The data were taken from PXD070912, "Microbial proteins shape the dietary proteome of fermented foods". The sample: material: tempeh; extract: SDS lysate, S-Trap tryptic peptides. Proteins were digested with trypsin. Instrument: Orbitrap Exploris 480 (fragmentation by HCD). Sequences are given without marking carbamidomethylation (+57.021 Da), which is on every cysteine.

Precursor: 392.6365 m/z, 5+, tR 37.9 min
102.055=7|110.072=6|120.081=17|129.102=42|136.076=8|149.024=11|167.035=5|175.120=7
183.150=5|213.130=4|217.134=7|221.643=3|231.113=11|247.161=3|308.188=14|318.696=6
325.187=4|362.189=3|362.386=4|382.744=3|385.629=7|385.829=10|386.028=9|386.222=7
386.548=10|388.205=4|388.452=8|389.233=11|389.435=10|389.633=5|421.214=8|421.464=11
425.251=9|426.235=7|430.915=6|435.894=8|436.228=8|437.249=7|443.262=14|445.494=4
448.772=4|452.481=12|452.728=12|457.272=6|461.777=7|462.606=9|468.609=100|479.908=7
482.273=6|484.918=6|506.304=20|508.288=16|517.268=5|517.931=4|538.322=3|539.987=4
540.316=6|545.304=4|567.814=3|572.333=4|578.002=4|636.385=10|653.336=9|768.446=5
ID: KVNTLIRPDGTKKAYVR
Assignment confidence: 0.99
Next best: nothing close
PTMs: none; Molecular formula: C87H151N27O24; Monoisotopic mass: 1958.1425 Da; Matched intensity: 48%; Bond coverage: 12 of 16; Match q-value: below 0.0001; Measured neutral mass: 1958.146 Da; Order not fixed by the main ion series: K1-V2, P8-D9, G10-T11, Y15-V16
Ion assignments: 468.609 = y12 3+; 506.304 = y13 3+; 508.288 = y4; 308.188 = y8 3+; 443.262 = b4; 389.233 = precursor-NH3 5+; 636.385 = y5; 389.435 = precursor-NH3 5+ isotope; 425.251 = b4-H2O; 136.076 = imm Y; 175.120 = y1; 461.777 = y8 2+; 437.249 = y3; 426.235 = b4-NH3; 482.273 = internal IRPD; 430.915 = y11 3+; 318.696 = y5 2+; 540.316 = y14 3+ isotope; 389.633 = precursor-NH3 5+ 2nd isotope; 325.187 = b3-NH3; 578.002 = y15 3+; 213.130 = b4-H2O 2+; 539.987 = y14 3+; 382.744 = y6 2+; 567.814 = y10 2+